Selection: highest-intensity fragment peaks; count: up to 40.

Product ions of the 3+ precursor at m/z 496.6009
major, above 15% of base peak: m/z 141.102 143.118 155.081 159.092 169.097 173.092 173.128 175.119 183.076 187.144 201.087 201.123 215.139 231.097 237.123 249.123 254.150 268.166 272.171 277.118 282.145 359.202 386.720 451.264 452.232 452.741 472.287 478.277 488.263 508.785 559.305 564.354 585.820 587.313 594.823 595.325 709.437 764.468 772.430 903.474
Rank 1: EAVATIMK[Carbamidomethyl]DLSPR
Confidence: 0.90
Alternative assignments: nothing close
Calculated monoisotopic mass: 1486.7814 Da
Cleavages seen: 11 of 12
Source protein: Large ribosomal subunit protein bL17 (rplQ, Q6MJ37)
Taxon: Bdellovibrio bacteriovorus
Fragment ions:
m/z 175.119: y1
m/z 272.171: y2
m/z 359.202: y3
m/z 472.287: y4
m/z 587.313: y5
m/z 772.430: y6
m/z 386.720: y6(2+)
m/z 903.474: y7
m/z 452.232: y7(2+)
m/z 508.785: y8(2+)
m/z 559.305: y9(2+)
m/z 594.823: y10(2+)
m/z 201.087: b2
m/z 585.820: y10-H2O(2+)
m/z 183.076: b2-H2O
m/z 282.145: b3-H2O
m/z 173.092: a2
m/z 173.128: int LS-CO
m/z 187.144: int TI-CO
m/z 201.123: int LS
m/z 215.139: int TI
m/z 595.325: y10(2+) iso1

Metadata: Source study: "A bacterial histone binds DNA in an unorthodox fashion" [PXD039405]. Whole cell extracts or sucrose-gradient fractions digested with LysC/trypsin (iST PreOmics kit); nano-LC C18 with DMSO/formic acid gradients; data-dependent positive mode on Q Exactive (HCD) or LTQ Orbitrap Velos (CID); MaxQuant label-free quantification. The peptides come from proteins digested with trypsin. Fragmentation used: HCD.